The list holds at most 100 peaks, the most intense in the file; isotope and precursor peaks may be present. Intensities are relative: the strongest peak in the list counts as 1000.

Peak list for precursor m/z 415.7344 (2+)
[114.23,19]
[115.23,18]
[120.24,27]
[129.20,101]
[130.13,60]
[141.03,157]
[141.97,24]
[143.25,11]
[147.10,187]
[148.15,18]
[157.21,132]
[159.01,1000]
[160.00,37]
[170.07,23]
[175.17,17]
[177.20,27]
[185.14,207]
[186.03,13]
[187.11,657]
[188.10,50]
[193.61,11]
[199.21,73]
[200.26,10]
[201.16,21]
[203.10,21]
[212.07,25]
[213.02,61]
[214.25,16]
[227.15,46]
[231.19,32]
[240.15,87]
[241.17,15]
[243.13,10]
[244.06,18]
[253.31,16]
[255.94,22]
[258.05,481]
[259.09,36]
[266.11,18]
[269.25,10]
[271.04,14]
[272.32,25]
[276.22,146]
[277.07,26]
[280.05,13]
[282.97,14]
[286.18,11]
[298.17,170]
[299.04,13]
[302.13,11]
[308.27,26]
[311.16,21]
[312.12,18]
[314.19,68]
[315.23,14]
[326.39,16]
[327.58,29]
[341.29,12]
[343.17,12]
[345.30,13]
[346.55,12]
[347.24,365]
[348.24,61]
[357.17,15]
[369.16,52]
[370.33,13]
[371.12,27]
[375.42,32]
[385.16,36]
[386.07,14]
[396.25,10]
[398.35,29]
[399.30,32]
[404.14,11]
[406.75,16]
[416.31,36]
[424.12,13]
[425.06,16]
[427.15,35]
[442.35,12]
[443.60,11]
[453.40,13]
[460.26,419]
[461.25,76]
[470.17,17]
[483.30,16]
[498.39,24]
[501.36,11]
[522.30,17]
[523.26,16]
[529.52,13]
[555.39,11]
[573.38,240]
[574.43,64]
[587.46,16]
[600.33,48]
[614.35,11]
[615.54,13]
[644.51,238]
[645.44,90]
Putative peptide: DAAIIAEK 98%
Precursor error: -0.3 ppm | Cleavages seen: 6 of 7 | Organism: Methylorubrum extorquens | Precursor neutral mass: 829.454 Da | Order not fixed by the main ion series: D1-A2
Assignments: y1 at 147.10 | y2 at 276.22 | y3 at 347.24 | y4 at 460.26 | y5 at 573.38 | y6 at 644.51 | b2 at 187.11 | b3 at 258.05 | y1-H2O at 129.20 | b3-H2O at 240.15 | a2 at 159.01 | y4 M+1 at 461.25 | y5 M+1 at 574.43 | y6 M+1 at 645.44

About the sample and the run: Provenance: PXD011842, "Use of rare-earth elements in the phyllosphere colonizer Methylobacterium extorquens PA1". Source organism: Methylorubrum extorquens PA1. Experimental condition: strain: PA1; material: bacterial cells. The proteins had been digested by trypsin. Measured on Orbitrap Fusion (HCD). Low-resolution MS/MS; allow 0.5 m/z on fragment masses.